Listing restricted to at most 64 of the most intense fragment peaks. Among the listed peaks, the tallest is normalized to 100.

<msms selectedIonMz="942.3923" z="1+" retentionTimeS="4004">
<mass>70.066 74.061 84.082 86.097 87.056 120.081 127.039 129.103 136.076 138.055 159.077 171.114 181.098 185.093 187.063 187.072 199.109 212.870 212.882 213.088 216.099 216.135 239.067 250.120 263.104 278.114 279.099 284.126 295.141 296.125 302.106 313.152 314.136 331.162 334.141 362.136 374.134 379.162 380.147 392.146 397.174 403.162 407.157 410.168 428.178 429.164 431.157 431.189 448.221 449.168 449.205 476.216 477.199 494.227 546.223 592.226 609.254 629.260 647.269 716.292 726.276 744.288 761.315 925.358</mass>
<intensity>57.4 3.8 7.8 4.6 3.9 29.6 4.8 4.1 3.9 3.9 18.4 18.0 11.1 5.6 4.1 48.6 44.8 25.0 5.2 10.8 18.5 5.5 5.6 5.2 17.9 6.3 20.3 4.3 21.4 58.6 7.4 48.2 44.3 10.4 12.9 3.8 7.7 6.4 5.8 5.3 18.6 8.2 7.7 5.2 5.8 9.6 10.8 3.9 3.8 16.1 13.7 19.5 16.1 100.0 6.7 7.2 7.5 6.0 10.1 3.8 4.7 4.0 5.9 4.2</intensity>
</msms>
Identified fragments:
296.125	y2+ +NY
397.174	y3+ +T
494.227	y4+ +P
609.254	y5+ +D
187.072	b2+ +GE
334.141	b3+ +F
449.168	b4+ +D
546.223	b5+ +P
647.269	b6+ +T
761.315	b7+ +N
278.114	y2-H2O+
379.162	y3-H2O+
476.216	y4-H2O+
477.199	y4-NH3+
592.226	y5-NH3+
431.157	b4-H2O+
629.260	b6-H2O+
744.288	b7-NH3+
159.077	a2+
925.358	precursor-NH3+
171.114	PT-CO internal
181.098	PT-H2O internal
185.093	DP-CO internal
199.109	PT internal
213.088	DP internal
216.099	TN internal
263.104	FD internal
295.141	PTN-H2O internal
313.152	PTN internal
314.136	DPT internal
374.134	EFD-H2O internal
392.146	EFD internal
428.178	DPTN internal
70.066	imm(P)
74.061	imm(T)
87.056	imm(N)
120.081	imm(F)
136.076	imm(Y)
Ranking:
1. GEFDPTNY (confidence 99%)
Modified residues: none | Precursor mass error: +8.9 ppm | Backbone bonds with an ion: 6 of 7 | Source protein: DNA polymerase delta subunit 2 (POLD2, P49005) | Residues: 297-304 | Protein's organism: Homo sapiens | Observed mass: 941.385 Da

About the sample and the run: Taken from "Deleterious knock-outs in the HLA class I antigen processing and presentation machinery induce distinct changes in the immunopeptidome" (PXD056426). Material from Homo sapiens was analysed. Conditions of this sample: strain: HAP1; material: cultured cells; extract: HLA class I immunopeptides (W6/32 immunoprecipitation). The peptides were analyzed without enzymatic digestion. Tandem mass spectra were obtained on Q Exactive HF by means of HCD fragmentation.